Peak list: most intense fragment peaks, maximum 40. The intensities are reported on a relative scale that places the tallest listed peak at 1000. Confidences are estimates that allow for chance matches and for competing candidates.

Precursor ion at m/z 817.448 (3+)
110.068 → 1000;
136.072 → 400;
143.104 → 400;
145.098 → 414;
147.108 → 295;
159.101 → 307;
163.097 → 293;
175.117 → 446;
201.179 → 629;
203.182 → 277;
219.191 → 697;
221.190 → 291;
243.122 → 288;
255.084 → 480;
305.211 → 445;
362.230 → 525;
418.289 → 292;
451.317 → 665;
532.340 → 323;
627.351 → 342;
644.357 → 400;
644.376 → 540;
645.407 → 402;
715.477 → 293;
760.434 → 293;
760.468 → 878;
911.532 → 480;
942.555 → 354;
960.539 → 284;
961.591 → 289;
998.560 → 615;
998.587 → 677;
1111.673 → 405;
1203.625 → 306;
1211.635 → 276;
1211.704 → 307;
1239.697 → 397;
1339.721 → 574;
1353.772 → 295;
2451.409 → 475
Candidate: [iTRAQ8plex]-GIGLDLSHNQLSGPIPASLTR
Confidence in the match: 0.90
Monoisotopic mass: 2449.3596 Da
Intensity explained: 31%
Source protein: Leucine-rich repeat-containing N-terminal plant-type domain-containing protein (Ahy_B06g080174, A0A444YHE1)
Species: Arachis hypogaea
Neutral mass: 2449.322 Da
Order taken from the database: I2-G3, L4-H8, G13-I15, P16-T20
Annotated peaks: 175.117 (y1+) | 644.376 (y6+) | 911.532 (y9+) | 998.560 (y10+) | 1239.697 (y12+) | 1353.772 (y13+) | 362.230 (b1+) | 532.340 (b3+) | 1339.721 (b10+) | 627.351 (y6-NH3+) | 942.555 (b7-H2O+) | 305.211 (whole tag)

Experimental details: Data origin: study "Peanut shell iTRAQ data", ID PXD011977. The sample is from Arachis hypogaea. Conditions of this sample: run type: fraction series; material: shell; extract: high-pH reversed-phase peptide fraction; itraq channels: mixed treatment conditions. The digest was prepared with trypsin. The spectra were recorded on TripleTOF 5600.